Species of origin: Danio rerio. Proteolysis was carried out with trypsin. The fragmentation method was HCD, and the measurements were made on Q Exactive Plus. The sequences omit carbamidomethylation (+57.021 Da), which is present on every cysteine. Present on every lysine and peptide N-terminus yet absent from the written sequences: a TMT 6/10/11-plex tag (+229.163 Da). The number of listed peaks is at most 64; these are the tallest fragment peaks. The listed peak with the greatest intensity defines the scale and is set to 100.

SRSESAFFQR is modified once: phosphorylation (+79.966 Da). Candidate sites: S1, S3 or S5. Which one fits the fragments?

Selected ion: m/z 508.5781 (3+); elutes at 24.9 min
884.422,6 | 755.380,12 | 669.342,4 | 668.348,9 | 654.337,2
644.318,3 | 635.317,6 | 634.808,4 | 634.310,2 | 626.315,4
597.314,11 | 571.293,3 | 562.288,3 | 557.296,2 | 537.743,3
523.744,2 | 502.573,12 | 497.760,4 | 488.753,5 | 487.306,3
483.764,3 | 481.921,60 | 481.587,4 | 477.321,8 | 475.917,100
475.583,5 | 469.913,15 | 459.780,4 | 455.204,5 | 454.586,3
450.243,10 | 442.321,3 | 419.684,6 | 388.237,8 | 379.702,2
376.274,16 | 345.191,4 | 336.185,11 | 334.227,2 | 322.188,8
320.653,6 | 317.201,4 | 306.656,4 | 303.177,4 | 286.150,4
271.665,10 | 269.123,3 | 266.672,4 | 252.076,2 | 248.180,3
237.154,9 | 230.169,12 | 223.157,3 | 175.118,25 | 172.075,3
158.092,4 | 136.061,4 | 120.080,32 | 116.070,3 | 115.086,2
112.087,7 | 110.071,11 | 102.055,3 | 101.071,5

The evidence from b2++ at 237.154 and b1 at 317.201 fits S3 and not S1. Ion evidence (b3++ at 320.653, y6 at 755.380 and y7 at 884.422) fits S3, not S5. The modification is placed on S3, which gives SRS(ph)ESAFFQR.

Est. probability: 98%
Annotated peaks:
m/z 475.92: parent-H3PO4+++
m/z 120.08: imm(F)
m/z 175.12: y1
m/z 755.38: y6
m/z 230.17: intact tag
m/z 502.57: parent-H2O+++
m/z 597.31: y4
m/z 336.19: b4-H3PO4++
m/z 450.24: y3
m/z 271.67: b3-H3PO4++
m/z 237.15: b2++
m/z 668.35: y5
m/z 112.09: imm(R-NH3)
m/z 320.65: b3++
m/z 884.42: y7
m/z 419.68: b5-H2O++
m/z 101.07: imm(Q)
m/z 488.75: b7-H3PO4++
m/z 455.20: b6-H2O++
m/z 158.09: y1-NH3
m/z 626.32: b9-H3PO4++
m/z 286.15: y2-NH3
m/z 317.20: b1
m/z 303.18: y2
m/z 562.29: b8-H3PO4++
m/z 537.74: b7++
m/z 102.06: imm(E)
m/z 379.70: b5-H3PO4++